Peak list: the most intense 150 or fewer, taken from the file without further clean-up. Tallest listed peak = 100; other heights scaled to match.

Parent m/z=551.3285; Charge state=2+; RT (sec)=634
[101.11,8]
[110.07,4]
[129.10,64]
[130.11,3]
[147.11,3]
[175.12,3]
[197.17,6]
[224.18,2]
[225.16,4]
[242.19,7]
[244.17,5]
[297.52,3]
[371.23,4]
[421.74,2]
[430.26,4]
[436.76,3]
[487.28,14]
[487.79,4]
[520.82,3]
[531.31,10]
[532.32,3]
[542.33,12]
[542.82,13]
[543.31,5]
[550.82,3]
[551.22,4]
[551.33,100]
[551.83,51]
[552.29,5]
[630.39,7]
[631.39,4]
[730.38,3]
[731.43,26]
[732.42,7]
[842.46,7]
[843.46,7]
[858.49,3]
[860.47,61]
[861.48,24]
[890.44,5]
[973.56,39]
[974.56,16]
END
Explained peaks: 147.11 -> y1; 244.17 -> y2; 531.31 -> y4; 630.39 -> y5; 731.43 -> y6; 860.47 -> y7; 973.56 -> y8; 487.28 -> y8²⁺; 242.19 -> b2; 371.23 -> b3; 858.49 -> b7; 129.10 -> y1-H2O; 842.46 -> y7-H2O; 421.74 -> y7-H2O²⁺; 224.18 -> b2-H2O; 225.16 -> b2-NH3; 101.11 -> a1; 542.33 -> precursor-H2O²⁺; 542.82 -> precursor-NH3²⁺; 551.33 -> precursor²⁺; 130.11 -> y1-H2O isotope; 487.79 -> y8²⁺ isotope; 532.32 -> y4 isotope; 551.83 -> precursor²⁺ isotope; 631.39 -> y5 isotope; 843.46 -> y7-H2O isotope; 861.48 -> y7 isotope; 974.56 -> y8 isotope
Candidate peptides:
#1 KLETVMRPK - 99%
Chemical formula: C48H88N14O13S
Mass error: +4.4 ppm
Matched intensity: 90%
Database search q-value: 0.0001

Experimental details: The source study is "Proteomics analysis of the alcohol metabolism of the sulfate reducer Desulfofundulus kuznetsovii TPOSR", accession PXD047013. The biological source of the sample is Desulfofundulus sp. TPOSR. Sample conditions: strain: TPOSR (DSM 110707); genome: GCF_011393055.1; material: cells; treatment: lactate (20 mM) as electron donor; time: mid-exponential phase. The protease here was trypsin. Spectra from Orbitrap Exploris 480, fragmentation method HCD.